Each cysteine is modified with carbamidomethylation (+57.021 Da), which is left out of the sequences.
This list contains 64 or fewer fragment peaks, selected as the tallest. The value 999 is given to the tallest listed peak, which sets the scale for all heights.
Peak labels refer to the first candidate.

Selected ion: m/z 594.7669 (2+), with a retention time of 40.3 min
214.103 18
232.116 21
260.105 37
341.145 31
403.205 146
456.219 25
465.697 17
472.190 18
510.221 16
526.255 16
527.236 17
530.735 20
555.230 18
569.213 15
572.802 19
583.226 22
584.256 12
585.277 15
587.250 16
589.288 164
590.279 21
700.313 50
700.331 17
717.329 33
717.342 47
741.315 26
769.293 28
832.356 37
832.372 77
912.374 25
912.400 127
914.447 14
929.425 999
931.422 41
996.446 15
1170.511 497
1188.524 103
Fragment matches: 403.205 (y(4)) | 589.288 (y(5)) | 717.342 (y(6)) | 832.372 (y(7)) | 929.425 (y(8)) | 530.735 (y(9)^2+) | 260.105 (b(2)) | 472.190 (b(4)) | 700.313 (y(6)-17) | 912.400 (y(8)-17) | 583.226 (b(5)-17) | 769.293 (b(6)-17) | 232.116 (a(2)) | 1188.524 (precursor) | 341.145 (PDQ internal)
Top candidate: QMPDQWGGNR (99%)
Chemical formula: C49H73N17O16S
Theoretical neutral mass: 1187.5142 Da
Share of listed intensity explained: 67%
Observed mass: 1187.519 Da
Specificity: one end was not made by the enzyme

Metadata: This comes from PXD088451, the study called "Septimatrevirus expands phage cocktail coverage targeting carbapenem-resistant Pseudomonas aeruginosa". Digestion protease: trypsin. Instrument | timsTOF HT.